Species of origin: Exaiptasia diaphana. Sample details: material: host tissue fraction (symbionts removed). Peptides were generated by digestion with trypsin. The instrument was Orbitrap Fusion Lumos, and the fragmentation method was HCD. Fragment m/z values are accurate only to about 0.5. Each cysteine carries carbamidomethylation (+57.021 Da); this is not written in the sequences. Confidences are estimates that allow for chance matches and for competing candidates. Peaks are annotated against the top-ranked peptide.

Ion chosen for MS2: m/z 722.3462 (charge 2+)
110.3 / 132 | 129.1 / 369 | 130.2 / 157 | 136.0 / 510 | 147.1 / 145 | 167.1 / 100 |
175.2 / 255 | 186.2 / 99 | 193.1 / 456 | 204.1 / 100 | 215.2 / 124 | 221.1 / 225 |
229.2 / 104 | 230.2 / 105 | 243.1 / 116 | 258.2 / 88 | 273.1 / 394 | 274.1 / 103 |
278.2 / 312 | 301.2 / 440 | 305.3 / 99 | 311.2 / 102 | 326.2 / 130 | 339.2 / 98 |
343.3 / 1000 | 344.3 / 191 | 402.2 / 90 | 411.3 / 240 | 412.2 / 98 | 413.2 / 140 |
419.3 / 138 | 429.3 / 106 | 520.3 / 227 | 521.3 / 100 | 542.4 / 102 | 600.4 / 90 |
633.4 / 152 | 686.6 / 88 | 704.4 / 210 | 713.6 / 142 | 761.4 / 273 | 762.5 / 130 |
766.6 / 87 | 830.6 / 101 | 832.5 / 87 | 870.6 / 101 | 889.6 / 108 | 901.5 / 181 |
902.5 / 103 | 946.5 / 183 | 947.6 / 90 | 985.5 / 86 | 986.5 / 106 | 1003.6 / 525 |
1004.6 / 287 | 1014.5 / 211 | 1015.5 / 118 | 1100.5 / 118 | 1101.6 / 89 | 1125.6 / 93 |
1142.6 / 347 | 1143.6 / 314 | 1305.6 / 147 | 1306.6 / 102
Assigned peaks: 1003.6: y12 | 136.0: imm(Y) | 193.1: a2 | 129.1: y1-H2O | 278.2: b3 | 1004.6: y12 13C | 761.4: y8 | 520.3: y5 | 221.1: b2 | 704.4: y7 | 946.5: y11 | 633.4: y6 | 147.1: y1 | 713.6: precursor-H2O 2+ | 413.2: a4 | 419.3: y4 | 762.5: y8 13C | 889.6: y10 | 986.5: y12-NH3 | 204.1: y2 | 521.3: y5 13C | 186.2: y2-H2O | 305.3: y3 | 402.2: y4-NH3 | 947.6: y11 13C | 832.5: y9
Plausible peptides:
  GYGYGGGAGALTNTGK: 0.99
PTMs: none
Chemical formula: C62H94N18O22
Error: -0.8 ppm
Backbone bonds with an ion: 14 of 15
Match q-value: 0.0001
Organism: Exaiptasia diaphana
Order taken from the database: G1-Y2